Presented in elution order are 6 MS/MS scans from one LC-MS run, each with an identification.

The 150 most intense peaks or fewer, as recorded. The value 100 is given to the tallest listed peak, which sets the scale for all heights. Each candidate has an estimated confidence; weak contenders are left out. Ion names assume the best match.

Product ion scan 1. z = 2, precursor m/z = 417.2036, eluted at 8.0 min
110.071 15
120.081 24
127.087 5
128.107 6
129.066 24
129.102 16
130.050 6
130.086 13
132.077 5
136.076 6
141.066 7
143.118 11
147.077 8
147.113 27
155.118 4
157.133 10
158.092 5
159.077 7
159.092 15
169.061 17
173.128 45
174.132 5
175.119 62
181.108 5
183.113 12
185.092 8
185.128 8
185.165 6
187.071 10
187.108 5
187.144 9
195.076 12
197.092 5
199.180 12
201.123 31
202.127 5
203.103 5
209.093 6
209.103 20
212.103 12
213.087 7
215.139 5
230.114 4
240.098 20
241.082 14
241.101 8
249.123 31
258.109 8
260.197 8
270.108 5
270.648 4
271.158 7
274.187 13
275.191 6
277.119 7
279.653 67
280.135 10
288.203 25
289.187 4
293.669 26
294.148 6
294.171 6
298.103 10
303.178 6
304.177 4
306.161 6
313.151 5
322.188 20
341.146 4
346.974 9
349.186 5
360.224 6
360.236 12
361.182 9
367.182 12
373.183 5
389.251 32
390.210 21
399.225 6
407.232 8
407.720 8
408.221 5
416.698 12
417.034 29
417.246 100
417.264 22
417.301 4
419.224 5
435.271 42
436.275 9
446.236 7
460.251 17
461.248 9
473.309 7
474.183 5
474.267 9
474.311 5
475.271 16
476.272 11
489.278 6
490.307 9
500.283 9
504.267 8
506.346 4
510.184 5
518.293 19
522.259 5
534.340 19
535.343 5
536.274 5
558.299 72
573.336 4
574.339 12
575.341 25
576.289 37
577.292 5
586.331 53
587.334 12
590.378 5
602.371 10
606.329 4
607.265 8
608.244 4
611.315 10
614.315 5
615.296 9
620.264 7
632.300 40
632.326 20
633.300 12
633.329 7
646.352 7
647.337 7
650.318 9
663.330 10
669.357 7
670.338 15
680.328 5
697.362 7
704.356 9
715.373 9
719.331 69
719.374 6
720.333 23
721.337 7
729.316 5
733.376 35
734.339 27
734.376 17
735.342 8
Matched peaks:
  158.092 y1-NH3
  159.077 a2
  169.061 b2-H2O
  175.119 y1
  187.071 b2
  288.203 y2
  298.103 b3-H2O
  389.251 y3
  500.283 y4-H2O
  518.293 y4
  647.337 y5
  704.356 y6
Sequence: EGEETLR
Match confidence: fairly confident, 90%
PTMs: none; Chemical formula: C33H56N10O15; Precursor error: -0.0 ppm; Neutral mass: 832.393 Da

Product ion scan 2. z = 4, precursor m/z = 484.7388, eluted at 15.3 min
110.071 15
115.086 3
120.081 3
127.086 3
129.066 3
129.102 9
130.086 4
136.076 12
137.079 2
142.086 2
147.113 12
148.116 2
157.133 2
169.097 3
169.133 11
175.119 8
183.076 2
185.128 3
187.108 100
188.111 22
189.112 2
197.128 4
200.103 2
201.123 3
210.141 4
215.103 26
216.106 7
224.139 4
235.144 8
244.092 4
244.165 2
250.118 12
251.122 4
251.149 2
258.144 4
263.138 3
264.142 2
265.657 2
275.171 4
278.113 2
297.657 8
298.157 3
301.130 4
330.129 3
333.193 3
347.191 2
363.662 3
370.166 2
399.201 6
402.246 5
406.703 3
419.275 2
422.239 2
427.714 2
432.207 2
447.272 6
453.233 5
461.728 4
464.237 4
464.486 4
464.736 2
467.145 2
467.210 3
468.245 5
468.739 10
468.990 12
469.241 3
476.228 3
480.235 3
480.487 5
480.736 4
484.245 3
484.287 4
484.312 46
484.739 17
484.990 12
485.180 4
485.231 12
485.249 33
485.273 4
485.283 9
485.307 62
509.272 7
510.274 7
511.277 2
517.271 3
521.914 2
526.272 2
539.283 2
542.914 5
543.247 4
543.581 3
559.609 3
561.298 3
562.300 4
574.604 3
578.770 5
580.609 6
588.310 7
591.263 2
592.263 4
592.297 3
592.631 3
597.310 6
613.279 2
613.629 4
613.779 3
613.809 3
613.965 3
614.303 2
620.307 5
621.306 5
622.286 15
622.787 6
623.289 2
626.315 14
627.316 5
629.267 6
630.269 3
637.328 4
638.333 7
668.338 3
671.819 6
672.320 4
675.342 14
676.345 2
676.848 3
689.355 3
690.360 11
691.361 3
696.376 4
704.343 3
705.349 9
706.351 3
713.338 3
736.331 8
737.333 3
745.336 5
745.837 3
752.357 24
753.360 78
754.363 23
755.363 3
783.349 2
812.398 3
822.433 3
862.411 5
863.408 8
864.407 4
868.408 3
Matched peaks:
  110.071 Imm-H
  169.133 a2
  175.119 y1
  197.128 b2
  224.139 b4^2
  297.657 b5^2
  298.157 b5^2 13C
  347.191 b6^2
  402.246 y3
  406.703 y7^2
  419.275 a4
  447.272 b4
  461.728 y8-H2O^2
  468.739 prec-CH4SO^4
  468.990 prec-CH4SO^4 13C
  469.241 prec-CH4SO^4 13C2
  480.235 prec-H2O^4
  480.487 prec-NH3^4
  480.736 prec-NH3^4 13C
  484.739 prec^4
  484.990 prec^4 13C
  517.271 y4
  542.914 y14^3
  543.247 y14^3 13C
  543.581 y14^3 13C2
  578.770 y10^2
  580.609 y15^3
  588.310 y5
  613.279 y11-H2O^2
  613.629 y16^3
  613.779 y11-NH3^2
  613.965 y16^3 13C
  614.303 y16^3 13C2
  622.286 y11^2
  622.787 y11^2 13C
  623.289 y11^2 13C2
  671.819 y12^2
  672.320 y12^2 13C
  675.342 y6
  676.345 y6 13C
  713.338 y13-CH4SO^2
  736.331 y13-H2O^2
  745.336 y13^2
  745.837 y13^2 13C
  812.398 y7
Sequence: PVLHM(ox)VSSEQHSADLNR
Match confidence: confident, 99%
PTMs: oxidation on M5; Chemical formula: C80H130N26O28S; Precursor error: -0.4 ppm; Neutral mass: 1934.926 Da

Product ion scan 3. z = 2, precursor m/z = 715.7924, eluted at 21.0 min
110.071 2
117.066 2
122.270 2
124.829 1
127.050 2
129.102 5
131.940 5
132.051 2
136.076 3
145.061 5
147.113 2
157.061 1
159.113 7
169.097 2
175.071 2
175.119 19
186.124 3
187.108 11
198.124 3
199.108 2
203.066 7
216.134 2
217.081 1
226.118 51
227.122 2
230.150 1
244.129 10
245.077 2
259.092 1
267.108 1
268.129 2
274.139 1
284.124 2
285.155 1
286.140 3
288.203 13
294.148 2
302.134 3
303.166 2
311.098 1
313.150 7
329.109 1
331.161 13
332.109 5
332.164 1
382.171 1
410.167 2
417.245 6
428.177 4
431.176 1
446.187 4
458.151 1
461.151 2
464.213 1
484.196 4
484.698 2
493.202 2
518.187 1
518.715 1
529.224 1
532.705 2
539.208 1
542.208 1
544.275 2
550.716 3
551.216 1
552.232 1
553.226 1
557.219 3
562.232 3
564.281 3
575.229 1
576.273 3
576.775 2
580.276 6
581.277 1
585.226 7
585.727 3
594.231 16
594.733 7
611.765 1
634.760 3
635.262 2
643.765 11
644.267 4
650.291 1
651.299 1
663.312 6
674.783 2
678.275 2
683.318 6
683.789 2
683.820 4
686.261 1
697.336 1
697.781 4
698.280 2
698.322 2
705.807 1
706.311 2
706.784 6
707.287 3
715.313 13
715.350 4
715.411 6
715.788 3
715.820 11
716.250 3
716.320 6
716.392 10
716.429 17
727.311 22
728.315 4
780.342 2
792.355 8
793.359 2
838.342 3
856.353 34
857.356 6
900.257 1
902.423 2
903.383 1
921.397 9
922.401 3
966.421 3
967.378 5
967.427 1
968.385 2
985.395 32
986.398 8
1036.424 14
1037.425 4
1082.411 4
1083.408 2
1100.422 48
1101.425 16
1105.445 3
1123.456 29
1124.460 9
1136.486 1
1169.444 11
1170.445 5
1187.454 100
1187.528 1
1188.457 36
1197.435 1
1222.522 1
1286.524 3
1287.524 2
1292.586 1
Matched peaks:
  117.066 a2
  127.050 b2-H2O
  145.061 b2
  159.113 internal-SV-CO
  169.097 internal-SV-H2O
  175.071 internal-SD-CO
  175.119 y1
  187.108 internal-SV
  203.066 internal-SD
  216.134 a3
  217.081 internal-DE-CO
  226.118 b3-H2O
  227.122 b3-H2O 13C
  244.129 b3
  245.077 internal-DE
  259.092 internal-EE
  274.139 internal-SVS
  284.124 internal-VSD-H2O
  288.203 y2
  302.134 internal-VSD
  303.166 a4
  313.150 b4-H2O
  331.161 b4
  332.109 internal-SDE
  332.164 b4 13C
  417.245 y3
  428.177 b5-H2O
  431.176 internal-VSDE
  446.187 b5
  461.151 internal-SDEE
  484.196 y7-H2O^2
  484.698 y7-H2O^2 13C
  493.202 y7^2
  518.715 y8-CH4SO^2
  550.716 y8^2
  551.216 y8^2 13C
  557.219 b6-H2O
  562.232 y9-CH4SO^2
  575.229 b6
  580.276 y4
  581.277 y4 13C
  585.226 y9-H2O^2
  585.727 y9-H2O^2 13C
  594.231 y9^2
  594.733 y9^2 13C
  611.765 y10-CH4SO^2
  634.760 y10-H2O^2
  635.262 y10-H2O^2 13C
  643.765 y10^2
  644.267 y10^2 13C
  663.312 y5-CH4SO
  678.275 y11-H2O^2
  683.789 prec-CH4SO^2
  686.261 b7-H2O
  706.784 prec-H2O^2
  707.287 prec-H2O^2 13C
  715.788 prec^2
  727.311 y5
  728.315 y5 13C
  792.355 y6-CH4SO
  793.359 y6-CH4SO 13C
  838.342 y6-H2O
  856.353 y6
  857.356 y6 13C
  921.397 y7-CH4SO
  922.401 y7-CH4SO 13C
  967.378 y7-H2O
  968.385 y7-H2O 13C
  985.395 y7
  986.398 y7 13C
  1036.424 y8-CH4SO
  1037.425 y8-CH4SO 13C
  1082.411 y8-H2O
  1083.408 y8-H2O 13C
  1100.422 y8
  1101.425 y8 13C
  1123.456 y9-CH4SO
  1124.460 y9-CH4SO 13C
  1169.444 y9-H2O
  1170.445 y9-H2O 13C
  1187.454 y9
  1188.457 y9 13C
  1222.522 y10-CH4SO
  1286.524 y10
  1287.524 y10 13C
Sequence: GSVSDEEM(ox)M(diox)ELR
Match confidence: fairly confident, 90%
PTMs: oxidation on M8 and dioxidation on M9; Chemical formula: C54H91N15O26S2; Precursor error: +0.1 ppm; Neutral mass: 1429.570 Da

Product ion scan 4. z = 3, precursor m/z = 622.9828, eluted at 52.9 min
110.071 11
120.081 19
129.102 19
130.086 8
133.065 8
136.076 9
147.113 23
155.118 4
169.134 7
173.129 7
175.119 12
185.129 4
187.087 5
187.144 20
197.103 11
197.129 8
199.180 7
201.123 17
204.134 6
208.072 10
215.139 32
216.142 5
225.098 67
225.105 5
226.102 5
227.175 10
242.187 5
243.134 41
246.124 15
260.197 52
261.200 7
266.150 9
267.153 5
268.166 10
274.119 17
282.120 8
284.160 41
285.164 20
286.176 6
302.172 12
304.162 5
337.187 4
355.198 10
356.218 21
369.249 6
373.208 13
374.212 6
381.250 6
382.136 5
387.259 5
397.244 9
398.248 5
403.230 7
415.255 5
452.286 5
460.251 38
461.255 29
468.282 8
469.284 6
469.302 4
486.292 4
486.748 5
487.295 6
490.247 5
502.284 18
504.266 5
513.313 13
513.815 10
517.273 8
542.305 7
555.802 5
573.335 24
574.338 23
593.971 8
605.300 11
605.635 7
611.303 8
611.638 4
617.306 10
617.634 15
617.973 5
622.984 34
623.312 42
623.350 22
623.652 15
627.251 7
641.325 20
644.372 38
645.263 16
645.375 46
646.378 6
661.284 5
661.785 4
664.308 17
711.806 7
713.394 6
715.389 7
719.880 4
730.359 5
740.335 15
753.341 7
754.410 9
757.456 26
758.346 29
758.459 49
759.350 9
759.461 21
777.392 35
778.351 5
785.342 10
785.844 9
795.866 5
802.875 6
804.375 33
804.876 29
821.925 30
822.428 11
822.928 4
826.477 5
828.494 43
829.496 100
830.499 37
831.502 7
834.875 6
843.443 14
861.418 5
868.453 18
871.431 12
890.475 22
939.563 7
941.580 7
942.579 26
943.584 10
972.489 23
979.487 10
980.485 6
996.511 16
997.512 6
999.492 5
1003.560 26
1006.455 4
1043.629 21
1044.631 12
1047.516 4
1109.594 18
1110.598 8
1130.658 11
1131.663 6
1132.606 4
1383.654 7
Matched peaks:
  110.071 Imm-H
  120.081 Imm-F
  129.102 y1-H2O
  130.086 y1-NH3
  147.113 y1
  197.103 a2
  225.098 b2
  226.102 b2 13C
  242.187 y2-H2O
  260.197 y2
  261.200 y2 13C
  282.120 b3
  382.136 internal-HED
  490.247 y8-NH3^2
  504.266 y4
  593.971 y15^3
  605.300 b11-NH3^2
  617.306 prec-NH3^3
  622.984 prec^3
  627.251 b6-H2O
  641.325 y5
  645.263 b6
  719.880 y12^2
  740.335 b7-H2O
  754.410 y6
  758.346 b7
  759.350 b7 13C
  795.866 b14-NH3^2
  804.375 b14^2
  804.876 b14^2 13C
  821.925 y14^2
  822.428 y14^2 13C
  822.928 y14^2 13C2
  868.453 y7
  871.431 b8
  979.487 y8-NH3
  980.485 y8-NH3 13C
  996.511 y8
  997.512 y8 13C
  999.492 b9
  1109.594 y9
  1110.598 y9 13C
Sequence: SHGFDTLLQNLHEDLK
Match confidence: confident, 99%
PTMs: none; Chemical formula: C82H127N23O27; Precursor error: -0.3 ppm; Neutral mass: 1865.927 Da

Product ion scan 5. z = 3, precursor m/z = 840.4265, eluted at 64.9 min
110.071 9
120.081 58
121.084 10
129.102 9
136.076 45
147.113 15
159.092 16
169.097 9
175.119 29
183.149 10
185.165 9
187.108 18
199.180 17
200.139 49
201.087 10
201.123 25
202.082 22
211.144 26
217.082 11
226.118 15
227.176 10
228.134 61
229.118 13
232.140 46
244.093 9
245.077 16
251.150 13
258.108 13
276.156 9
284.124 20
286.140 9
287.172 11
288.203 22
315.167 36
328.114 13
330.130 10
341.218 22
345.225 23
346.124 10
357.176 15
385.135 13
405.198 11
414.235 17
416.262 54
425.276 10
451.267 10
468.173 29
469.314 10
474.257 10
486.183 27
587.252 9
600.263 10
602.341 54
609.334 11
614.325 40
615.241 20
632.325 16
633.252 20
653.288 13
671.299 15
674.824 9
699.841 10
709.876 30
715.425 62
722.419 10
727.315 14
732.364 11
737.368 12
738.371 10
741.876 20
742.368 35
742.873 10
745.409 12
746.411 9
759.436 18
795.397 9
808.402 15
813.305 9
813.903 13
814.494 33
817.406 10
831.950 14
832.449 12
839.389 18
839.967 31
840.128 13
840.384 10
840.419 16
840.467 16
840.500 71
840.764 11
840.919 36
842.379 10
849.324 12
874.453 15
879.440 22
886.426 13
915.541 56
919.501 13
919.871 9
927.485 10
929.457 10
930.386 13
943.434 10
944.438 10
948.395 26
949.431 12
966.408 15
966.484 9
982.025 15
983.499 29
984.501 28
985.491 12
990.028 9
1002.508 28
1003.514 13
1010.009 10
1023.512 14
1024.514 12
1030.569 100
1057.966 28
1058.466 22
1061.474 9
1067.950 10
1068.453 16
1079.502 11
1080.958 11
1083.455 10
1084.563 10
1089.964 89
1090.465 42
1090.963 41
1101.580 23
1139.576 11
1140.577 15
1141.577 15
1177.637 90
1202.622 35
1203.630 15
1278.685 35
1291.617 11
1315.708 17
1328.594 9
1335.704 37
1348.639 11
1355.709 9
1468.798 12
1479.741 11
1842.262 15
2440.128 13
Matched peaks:
  129.102 y1-H2O
  147.113 y1
  202.082 b2
  276.156 y2
  287.172 a3
  315.167 b3
  405.198 y3
  414.235 b4
  632.325 y5
  745.409 y6
  746.411 y6 13C
  874.453 y7
  943.434 b9
  944.438 b9 13C
  985.491 y8-NH3
  1002.508 y8
  1003.514 y8 13C
  1084.563 y9-NH3
  1101.580 y9
  1202.622 y10
  1203.630 y10 13C
  1315.708 y11
Sequence: NSLVAEEAELM(ox)ITVQELNLEEK isolated at M+1
Match confidence: fairly confident, 90%
PTMs: oxidation on M11; Chemical formula: C107H180N26O41S; Neutral mass: 2518.258 Da (M+1 peak)

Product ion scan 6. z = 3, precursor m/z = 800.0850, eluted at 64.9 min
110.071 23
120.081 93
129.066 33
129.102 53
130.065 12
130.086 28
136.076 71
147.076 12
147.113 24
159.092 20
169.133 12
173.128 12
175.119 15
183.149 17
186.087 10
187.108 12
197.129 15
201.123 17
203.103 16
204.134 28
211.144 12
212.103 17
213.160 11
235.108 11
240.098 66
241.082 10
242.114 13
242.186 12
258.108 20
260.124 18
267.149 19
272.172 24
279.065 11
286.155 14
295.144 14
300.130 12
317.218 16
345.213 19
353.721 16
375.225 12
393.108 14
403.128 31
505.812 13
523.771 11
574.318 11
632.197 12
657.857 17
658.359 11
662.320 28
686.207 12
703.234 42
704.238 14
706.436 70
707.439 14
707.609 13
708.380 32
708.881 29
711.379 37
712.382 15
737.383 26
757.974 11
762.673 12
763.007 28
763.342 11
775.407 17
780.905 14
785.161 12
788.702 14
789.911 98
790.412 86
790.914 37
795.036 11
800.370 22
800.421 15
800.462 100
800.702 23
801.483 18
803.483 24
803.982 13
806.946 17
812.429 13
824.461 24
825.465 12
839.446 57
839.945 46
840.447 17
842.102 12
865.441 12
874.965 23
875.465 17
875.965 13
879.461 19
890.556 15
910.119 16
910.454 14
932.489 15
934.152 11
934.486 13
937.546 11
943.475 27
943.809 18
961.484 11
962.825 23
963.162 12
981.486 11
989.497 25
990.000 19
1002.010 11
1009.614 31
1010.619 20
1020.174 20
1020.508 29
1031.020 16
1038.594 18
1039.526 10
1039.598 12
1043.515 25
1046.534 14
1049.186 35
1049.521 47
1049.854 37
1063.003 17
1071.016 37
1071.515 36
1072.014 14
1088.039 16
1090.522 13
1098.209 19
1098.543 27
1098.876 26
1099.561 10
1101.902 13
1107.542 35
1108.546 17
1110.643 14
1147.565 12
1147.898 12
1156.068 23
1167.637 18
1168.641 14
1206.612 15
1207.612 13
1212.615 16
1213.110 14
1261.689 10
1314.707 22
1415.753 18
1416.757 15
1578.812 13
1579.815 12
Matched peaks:
  120.081 Imm-F
  129.102 y1-H2O
  130.086 y1-NH3
  136.076 Imm-Y
  147.113 y1
  242.186 y2-H2O
  300.130 b3
  375.225 y3
  737.383 y6
  812.429 b8-NH3
  865.441 y7
  1090.522 y9-NH3
  1107.542 y9
  1108.546 y9 13C
  1206.612 y10
  1207.612 y10 13C
Sequence: NGQGFILVYSLVNQQSFQDIK
Match confidence: fairly confident, 90%
PTMs: none; Chemical formula: C109H168N28O33; Precursor error: +0.1 ppm; Neutral mass: 2397.233 Da

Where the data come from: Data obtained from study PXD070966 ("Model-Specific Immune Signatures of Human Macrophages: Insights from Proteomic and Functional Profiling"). The sample under study is from Homo sapiens. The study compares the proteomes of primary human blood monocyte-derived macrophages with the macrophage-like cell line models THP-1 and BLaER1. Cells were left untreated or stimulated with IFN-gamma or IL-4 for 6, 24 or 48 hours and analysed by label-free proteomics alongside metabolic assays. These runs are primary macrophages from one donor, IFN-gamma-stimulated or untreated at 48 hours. Recorded for this sample: material: PBMC-derived macrophages; treatment: IFN-gamma; dose: 10 ng/mL; time: 48 h; medium: RPMI-1640 with 5% human serum and M-CSF. Enzyme used for proteolysis: trypsin. MS2 spectra: HCD, acquired on Orbitrap Exploris 480.